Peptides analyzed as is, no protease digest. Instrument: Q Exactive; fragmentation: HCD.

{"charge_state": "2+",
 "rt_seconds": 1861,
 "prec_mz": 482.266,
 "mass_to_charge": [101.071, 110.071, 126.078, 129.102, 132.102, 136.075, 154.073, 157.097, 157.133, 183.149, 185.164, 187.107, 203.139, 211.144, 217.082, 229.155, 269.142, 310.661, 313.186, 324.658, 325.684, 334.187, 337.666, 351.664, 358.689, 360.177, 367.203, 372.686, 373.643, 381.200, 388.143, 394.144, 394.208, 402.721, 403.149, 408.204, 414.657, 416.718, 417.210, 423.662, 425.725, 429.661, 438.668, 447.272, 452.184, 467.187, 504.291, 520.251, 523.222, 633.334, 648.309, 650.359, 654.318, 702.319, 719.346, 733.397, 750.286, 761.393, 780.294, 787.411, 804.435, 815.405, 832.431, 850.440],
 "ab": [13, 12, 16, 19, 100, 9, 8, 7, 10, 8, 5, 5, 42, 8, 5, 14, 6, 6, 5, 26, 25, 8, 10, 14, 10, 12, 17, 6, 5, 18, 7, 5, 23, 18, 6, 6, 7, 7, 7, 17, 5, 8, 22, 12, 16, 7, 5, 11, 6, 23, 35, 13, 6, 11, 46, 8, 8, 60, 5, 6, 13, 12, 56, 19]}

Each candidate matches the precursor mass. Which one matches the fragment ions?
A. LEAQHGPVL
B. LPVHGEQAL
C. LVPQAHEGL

B, sequence LPVHGEQAL.

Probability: 99%
Peak identities:
- 101.07: Q immonium
- 110.07: H immonium
- 132.10: y1+
- 183.15: a2+
- 203.14: y2+
- 211.14: b2+
- 313.19: y3-H2O+
- 334.19: internal PVH
- 372.69: b7-NH3++
- 381.20: b7++
- 408.20: b8-NH3++
- 416.72: b8++
- 417.21: y8-NH3++
- 425.73: y8++
- 447.27: b4+
- 504.29: b5+
- 520.25: internal PVHGE
- 633.33: b6+
- 648.31: internal PVHGEQ
- 654.32: y6+
- 733.40: a7+
- 761.39: b7+
- 804.44: a8+
- 815.41: b8-NH3+
- 832.43: b8+
- 850.44: y8+